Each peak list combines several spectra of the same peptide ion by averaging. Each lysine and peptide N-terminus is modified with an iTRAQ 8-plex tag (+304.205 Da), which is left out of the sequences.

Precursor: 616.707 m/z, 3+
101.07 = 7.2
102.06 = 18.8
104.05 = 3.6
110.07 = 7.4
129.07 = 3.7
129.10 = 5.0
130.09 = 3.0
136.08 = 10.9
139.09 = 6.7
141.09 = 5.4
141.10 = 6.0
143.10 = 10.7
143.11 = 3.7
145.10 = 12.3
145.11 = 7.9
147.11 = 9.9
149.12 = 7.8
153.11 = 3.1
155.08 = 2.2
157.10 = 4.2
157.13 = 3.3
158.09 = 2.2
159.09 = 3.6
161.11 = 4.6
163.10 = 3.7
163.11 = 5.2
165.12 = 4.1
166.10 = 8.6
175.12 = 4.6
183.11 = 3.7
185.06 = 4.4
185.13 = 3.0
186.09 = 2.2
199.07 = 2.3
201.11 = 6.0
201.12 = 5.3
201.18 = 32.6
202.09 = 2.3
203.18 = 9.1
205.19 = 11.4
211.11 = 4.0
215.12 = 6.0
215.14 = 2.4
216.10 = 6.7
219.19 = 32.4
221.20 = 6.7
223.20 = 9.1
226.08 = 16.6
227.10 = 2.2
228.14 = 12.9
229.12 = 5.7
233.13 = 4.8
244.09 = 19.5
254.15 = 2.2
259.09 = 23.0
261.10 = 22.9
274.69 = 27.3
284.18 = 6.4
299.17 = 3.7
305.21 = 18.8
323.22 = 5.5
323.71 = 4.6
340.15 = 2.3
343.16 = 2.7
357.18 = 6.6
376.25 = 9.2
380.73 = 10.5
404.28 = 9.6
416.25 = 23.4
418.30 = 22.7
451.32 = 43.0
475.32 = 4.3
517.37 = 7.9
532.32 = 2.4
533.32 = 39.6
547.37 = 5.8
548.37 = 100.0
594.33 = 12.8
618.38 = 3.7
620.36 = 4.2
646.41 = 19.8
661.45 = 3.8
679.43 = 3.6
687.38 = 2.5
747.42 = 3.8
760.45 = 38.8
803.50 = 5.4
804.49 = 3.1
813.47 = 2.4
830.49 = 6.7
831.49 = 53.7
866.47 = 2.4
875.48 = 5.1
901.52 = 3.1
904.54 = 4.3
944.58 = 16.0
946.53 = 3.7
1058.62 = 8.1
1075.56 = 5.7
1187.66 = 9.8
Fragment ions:
451.32 → y(1) +K
548.37 → y(2) +P
274.69 → y(2)(2+)
904.54 → y(5) +NEL
418.30 → b(1) +L
533.32 → b(2) +D
646.41 → b(3) +L
760.45 → b(4) +N
831.49 → b(5) +A
944.58 → b(6) +L
1058.62 → b(7) +N
1187.66 → b(8) +E
813.47 → b(5)-18
803.50 → a(5)
299.17 → internal LNA
343.16 → internal DLN
357.18 → internal LNE
102.06 → imm(E)
305.21 → cleaved tag
804.49 → a(5)+i
Putative peptide: LDLNALNELPK [0.99]
Modifications: only the fixed ones
Intensity explained: 44%
Cleavages seen: 10 of 10

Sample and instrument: Origin (species): Escherichia coli. These are HCD spectra.